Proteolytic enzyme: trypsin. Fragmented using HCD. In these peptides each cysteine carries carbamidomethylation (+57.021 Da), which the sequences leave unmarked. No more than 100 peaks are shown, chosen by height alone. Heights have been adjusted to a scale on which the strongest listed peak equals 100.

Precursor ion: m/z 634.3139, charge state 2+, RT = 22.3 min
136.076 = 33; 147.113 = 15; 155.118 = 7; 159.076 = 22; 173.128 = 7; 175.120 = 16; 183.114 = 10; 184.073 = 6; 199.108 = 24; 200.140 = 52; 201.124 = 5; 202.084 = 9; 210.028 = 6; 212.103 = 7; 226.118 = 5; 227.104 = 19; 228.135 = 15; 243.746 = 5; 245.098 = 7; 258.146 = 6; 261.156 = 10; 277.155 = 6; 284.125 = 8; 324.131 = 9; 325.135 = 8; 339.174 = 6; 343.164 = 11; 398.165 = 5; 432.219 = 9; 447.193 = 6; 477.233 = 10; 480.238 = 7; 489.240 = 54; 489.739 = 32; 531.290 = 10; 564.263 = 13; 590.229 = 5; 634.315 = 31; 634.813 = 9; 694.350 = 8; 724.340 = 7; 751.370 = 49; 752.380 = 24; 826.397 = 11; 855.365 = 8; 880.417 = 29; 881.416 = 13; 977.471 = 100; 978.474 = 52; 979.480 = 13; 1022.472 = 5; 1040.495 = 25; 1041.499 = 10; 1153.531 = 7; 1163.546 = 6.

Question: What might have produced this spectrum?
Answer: NIDVYVSSENK - high, 99%

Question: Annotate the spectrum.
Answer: Imm-Y 136.076, y1 147.113, a2 200.140, b2 228.135, y2 261.156, b3 343.164, y4 477.233, y5 564.263, p++ 634.315, p++ isotope 634.813, y7 826.397, y9-H2O 1022.472, y9 1040.495, y9 isotope 1041.499

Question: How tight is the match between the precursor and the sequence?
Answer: Error +3.2 ppm vs. calculated m/z 634.3119.

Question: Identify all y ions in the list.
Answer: y1, y2, y4, y5, y7 and y9.